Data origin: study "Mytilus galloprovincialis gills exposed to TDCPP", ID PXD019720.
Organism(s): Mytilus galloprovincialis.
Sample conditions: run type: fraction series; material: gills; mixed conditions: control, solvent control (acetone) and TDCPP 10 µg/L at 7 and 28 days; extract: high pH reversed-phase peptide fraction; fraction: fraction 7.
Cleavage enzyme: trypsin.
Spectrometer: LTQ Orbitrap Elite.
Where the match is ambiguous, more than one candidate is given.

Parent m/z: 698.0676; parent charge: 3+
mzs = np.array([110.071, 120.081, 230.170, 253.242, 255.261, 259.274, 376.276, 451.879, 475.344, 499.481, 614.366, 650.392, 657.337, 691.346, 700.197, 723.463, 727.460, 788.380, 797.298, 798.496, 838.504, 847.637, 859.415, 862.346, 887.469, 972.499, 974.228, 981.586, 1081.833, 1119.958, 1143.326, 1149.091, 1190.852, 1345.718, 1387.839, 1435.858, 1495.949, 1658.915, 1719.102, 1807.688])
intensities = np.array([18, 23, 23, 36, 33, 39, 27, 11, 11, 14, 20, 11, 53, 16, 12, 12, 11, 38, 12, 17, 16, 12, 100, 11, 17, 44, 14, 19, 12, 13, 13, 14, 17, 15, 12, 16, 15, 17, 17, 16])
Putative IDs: {"[TMT6plex]-SQPDMAILAVNTFVK[TMT6plex]": "very strong, 99%"}
Modifications: a TMT 6/10/11-plex tag on the N-terminus and a TMT 6/10/11-plex tag on K15; Elemental formula: C89[13C]8H160N20[15N]2O26S; Matched intensity: 41%; Protein: AP-1 complex subunit beta-1 (MGAL_10B027472, A0A8B6DB68); Organism: Mytilus galloprovincialis; Order not shown by the fragments: S1-D4, L8-N11, T12-F13
Explained peaks:
ion	m/z
y1	376.276
y2	475.344
y4	723.463
y11	1435.858
b4	657.337
b5	788.380
b6	859.415
b7	972.499
immonium F	120.081
cleaved tag	230.170